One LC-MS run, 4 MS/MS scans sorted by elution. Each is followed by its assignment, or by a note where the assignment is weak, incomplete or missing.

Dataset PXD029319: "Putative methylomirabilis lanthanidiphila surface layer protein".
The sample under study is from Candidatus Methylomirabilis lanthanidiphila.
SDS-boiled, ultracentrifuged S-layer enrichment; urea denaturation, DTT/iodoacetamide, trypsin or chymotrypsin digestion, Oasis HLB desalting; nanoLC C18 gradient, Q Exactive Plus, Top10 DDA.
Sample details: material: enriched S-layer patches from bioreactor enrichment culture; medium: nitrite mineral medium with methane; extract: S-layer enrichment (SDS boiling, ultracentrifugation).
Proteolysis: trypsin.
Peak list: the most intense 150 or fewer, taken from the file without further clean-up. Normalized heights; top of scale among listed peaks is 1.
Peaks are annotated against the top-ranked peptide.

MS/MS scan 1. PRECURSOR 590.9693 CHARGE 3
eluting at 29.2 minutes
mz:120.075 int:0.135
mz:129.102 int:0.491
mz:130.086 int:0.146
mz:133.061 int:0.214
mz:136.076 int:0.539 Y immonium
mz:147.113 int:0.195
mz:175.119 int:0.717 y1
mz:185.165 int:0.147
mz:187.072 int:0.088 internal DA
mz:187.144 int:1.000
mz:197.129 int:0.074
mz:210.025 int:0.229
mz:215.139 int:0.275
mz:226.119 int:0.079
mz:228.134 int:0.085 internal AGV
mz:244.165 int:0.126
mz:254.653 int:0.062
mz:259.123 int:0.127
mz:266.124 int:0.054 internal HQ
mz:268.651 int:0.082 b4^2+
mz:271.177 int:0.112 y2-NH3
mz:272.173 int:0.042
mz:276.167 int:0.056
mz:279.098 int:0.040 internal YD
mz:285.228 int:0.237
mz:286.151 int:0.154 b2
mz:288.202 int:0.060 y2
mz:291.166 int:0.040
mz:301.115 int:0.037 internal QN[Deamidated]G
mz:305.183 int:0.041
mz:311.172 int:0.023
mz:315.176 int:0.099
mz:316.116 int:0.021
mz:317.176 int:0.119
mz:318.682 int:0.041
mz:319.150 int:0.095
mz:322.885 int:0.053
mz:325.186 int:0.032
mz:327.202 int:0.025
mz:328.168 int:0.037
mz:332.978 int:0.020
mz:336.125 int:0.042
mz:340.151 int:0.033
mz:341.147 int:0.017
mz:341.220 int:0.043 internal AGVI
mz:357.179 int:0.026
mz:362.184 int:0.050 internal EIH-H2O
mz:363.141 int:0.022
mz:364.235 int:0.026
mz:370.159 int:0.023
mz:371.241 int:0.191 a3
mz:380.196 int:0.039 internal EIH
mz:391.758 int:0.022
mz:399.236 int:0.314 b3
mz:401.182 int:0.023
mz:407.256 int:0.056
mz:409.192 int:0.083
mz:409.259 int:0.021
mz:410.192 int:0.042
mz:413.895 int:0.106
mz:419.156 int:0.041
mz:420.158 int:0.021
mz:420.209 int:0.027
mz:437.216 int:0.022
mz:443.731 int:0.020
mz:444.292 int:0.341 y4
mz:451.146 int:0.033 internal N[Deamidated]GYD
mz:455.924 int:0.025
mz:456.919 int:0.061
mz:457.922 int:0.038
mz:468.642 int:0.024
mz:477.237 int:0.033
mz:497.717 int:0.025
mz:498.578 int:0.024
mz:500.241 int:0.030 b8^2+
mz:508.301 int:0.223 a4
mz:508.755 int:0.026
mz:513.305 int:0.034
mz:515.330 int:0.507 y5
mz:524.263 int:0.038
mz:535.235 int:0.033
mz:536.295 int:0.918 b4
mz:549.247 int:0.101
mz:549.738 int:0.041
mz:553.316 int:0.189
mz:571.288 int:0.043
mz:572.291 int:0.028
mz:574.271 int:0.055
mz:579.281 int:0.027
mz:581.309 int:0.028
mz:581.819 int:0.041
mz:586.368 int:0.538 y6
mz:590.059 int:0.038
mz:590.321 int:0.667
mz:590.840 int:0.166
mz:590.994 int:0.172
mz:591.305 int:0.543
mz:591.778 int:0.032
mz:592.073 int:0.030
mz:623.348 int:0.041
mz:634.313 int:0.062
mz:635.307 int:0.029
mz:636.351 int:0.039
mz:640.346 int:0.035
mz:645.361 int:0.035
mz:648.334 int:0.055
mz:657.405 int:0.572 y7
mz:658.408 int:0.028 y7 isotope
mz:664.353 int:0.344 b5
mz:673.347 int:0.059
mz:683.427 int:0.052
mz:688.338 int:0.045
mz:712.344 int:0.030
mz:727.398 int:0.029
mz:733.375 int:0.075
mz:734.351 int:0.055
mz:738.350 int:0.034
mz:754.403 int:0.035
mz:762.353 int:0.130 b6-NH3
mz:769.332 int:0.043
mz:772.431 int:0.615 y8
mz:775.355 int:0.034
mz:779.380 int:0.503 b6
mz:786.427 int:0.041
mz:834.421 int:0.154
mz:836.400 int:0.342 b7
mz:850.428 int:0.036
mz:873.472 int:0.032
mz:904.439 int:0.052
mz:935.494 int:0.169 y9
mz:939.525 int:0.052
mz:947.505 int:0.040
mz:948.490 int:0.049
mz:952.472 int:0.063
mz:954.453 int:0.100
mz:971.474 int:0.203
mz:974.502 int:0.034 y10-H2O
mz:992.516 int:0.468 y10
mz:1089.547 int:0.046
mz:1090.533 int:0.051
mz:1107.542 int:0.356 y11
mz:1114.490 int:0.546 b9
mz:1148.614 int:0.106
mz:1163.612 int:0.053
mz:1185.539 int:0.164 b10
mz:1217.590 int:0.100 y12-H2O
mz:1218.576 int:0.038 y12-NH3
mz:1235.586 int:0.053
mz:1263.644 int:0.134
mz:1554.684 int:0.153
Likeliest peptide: REIHQN[Deamidated]GYDAAAGVIR
P(correct): 99%

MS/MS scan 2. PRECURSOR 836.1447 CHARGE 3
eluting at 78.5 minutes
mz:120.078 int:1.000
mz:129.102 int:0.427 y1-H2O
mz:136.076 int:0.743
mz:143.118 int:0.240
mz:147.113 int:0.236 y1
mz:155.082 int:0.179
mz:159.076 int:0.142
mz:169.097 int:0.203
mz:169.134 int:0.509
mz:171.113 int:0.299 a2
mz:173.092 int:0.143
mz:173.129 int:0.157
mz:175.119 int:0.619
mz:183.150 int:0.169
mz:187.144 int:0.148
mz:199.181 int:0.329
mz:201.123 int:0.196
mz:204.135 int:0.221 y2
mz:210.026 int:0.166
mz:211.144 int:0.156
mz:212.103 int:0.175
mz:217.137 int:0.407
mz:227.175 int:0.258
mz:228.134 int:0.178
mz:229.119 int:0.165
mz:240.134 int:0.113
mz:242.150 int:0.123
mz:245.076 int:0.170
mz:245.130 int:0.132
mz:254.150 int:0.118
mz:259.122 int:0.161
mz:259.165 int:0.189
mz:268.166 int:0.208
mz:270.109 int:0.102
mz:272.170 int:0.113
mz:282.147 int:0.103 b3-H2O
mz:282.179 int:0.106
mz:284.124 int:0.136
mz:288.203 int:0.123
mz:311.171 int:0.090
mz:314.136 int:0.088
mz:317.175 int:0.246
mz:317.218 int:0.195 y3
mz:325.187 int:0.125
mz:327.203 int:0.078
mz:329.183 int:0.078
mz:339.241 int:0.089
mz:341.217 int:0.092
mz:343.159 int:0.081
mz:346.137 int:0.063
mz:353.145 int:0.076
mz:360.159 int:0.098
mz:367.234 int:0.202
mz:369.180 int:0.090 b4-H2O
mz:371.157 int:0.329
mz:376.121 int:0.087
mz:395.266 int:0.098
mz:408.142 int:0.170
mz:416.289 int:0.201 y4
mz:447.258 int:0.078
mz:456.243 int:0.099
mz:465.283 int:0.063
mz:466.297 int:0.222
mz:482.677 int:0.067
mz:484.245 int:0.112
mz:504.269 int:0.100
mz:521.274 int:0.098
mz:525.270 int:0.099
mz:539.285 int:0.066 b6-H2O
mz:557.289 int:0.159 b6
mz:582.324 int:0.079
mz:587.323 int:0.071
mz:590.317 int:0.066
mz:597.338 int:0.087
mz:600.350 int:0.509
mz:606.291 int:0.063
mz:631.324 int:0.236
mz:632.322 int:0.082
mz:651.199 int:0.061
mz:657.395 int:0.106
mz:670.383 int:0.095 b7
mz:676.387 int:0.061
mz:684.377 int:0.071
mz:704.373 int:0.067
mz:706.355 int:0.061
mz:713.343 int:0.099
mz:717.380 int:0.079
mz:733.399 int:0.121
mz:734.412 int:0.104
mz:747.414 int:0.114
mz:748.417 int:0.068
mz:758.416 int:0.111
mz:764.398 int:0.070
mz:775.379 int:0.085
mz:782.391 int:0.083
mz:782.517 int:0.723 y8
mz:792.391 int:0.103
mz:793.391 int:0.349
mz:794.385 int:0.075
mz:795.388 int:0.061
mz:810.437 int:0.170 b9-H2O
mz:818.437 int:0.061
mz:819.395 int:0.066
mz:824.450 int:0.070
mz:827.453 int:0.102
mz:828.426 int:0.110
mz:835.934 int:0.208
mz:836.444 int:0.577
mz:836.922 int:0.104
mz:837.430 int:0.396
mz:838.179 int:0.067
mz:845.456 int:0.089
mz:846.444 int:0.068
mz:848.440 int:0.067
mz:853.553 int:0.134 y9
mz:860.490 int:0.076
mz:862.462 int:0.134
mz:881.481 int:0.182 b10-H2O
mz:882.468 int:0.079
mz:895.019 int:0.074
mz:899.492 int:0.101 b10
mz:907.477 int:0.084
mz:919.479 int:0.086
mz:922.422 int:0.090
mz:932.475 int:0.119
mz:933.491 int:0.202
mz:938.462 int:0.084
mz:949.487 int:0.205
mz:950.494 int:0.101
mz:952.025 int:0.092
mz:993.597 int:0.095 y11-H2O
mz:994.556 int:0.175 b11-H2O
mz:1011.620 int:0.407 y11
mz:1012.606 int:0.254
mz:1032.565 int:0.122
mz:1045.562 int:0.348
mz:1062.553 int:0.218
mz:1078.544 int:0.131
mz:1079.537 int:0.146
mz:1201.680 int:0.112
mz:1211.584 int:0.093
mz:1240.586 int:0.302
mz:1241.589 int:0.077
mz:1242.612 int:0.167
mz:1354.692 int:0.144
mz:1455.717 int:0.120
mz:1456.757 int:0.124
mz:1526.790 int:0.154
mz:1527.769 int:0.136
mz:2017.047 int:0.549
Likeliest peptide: PTTSVALGTALPTDGIGTAPGLVVIGK
P(correct): 90%

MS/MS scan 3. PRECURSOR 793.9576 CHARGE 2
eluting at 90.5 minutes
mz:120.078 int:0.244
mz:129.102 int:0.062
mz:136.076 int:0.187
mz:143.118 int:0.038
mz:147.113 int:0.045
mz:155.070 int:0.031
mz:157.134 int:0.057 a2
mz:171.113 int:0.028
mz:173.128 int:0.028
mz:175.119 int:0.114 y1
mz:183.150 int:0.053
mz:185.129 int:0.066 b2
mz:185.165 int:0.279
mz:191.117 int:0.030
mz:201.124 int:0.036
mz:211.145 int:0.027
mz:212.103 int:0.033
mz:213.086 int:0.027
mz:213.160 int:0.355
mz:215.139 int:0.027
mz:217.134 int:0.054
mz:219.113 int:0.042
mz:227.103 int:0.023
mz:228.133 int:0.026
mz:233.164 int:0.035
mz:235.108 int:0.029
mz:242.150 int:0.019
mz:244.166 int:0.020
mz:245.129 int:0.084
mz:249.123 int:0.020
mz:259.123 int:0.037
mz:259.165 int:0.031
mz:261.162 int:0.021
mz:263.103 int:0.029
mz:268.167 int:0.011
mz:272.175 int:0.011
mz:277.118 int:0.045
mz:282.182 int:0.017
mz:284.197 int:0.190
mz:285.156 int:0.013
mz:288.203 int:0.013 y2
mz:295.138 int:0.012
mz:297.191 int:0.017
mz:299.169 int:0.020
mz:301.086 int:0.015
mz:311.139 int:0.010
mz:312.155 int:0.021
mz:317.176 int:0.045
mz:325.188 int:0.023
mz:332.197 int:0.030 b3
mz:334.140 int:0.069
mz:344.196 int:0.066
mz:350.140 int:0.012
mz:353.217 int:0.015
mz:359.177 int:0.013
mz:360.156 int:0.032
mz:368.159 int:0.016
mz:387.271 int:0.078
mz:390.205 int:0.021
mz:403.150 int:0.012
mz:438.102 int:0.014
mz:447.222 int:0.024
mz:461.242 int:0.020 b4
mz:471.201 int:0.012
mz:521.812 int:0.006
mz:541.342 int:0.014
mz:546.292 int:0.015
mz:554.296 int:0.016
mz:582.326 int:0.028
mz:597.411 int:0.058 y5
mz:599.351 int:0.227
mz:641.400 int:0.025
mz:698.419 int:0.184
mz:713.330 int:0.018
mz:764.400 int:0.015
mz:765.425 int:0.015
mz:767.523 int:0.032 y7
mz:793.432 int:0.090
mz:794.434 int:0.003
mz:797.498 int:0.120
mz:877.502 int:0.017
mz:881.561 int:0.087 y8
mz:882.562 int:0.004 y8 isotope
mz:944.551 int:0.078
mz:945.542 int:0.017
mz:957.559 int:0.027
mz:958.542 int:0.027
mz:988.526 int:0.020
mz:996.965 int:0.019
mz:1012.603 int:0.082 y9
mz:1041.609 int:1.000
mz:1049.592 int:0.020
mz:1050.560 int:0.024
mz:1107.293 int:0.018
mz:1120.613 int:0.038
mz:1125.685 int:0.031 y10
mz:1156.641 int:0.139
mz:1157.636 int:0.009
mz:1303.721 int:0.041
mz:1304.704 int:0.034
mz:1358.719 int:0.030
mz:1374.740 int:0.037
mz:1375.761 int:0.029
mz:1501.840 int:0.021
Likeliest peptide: AIFELMNGLPVIIR as its M+1 isotope
P(correct): 85%

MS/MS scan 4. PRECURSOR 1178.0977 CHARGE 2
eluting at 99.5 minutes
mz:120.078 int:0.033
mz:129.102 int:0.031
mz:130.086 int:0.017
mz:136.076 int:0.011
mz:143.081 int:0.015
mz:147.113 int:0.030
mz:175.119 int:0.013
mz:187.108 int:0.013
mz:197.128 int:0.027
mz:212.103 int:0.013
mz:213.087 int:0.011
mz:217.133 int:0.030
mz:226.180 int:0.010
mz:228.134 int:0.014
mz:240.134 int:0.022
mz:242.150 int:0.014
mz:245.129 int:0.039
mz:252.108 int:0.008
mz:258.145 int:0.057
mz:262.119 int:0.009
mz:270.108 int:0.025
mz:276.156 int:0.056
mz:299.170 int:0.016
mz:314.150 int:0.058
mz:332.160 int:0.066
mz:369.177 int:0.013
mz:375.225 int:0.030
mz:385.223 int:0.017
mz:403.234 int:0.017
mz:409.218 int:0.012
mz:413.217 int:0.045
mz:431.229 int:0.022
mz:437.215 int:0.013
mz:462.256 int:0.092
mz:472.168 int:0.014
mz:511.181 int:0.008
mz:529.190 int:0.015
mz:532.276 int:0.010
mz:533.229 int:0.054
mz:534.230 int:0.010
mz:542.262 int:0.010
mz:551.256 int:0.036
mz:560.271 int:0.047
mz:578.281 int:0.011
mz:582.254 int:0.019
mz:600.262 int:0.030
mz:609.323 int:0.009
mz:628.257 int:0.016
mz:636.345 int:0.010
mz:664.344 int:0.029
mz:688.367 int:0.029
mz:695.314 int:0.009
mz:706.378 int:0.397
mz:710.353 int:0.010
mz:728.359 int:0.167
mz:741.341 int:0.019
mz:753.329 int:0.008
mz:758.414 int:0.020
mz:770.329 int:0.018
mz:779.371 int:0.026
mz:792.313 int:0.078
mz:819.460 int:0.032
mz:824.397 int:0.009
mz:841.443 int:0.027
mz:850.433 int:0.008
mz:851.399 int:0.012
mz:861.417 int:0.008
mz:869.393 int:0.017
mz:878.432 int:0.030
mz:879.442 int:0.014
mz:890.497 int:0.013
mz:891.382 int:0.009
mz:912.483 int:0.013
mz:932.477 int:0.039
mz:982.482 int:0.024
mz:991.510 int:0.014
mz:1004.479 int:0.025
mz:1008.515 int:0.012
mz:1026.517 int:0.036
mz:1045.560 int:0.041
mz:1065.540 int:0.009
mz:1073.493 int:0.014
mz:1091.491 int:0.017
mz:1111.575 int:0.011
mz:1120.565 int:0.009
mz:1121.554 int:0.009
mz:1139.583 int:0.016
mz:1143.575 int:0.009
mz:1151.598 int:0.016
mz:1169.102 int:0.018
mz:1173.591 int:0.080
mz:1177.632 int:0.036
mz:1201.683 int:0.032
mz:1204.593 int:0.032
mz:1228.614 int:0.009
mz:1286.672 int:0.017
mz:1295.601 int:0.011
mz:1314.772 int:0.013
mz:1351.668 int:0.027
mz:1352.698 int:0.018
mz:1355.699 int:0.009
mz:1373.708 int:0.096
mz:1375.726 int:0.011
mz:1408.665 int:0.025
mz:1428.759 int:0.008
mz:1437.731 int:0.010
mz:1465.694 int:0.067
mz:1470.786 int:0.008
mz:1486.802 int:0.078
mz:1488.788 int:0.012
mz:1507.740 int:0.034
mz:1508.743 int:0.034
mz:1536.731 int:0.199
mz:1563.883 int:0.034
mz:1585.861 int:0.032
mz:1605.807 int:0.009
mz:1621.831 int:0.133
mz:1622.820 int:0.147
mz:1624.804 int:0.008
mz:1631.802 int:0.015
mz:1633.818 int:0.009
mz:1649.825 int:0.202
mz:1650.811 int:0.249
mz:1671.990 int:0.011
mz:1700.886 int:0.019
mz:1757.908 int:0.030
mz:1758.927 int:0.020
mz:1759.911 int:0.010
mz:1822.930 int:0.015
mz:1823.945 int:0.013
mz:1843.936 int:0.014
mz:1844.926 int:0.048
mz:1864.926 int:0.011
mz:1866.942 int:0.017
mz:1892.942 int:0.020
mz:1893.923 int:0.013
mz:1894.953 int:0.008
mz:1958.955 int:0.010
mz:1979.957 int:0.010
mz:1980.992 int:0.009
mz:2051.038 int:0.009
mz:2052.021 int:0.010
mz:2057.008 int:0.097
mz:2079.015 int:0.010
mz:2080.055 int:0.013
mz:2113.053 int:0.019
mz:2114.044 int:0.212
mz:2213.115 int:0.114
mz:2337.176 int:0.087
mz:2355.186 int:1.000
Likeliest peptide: unidentified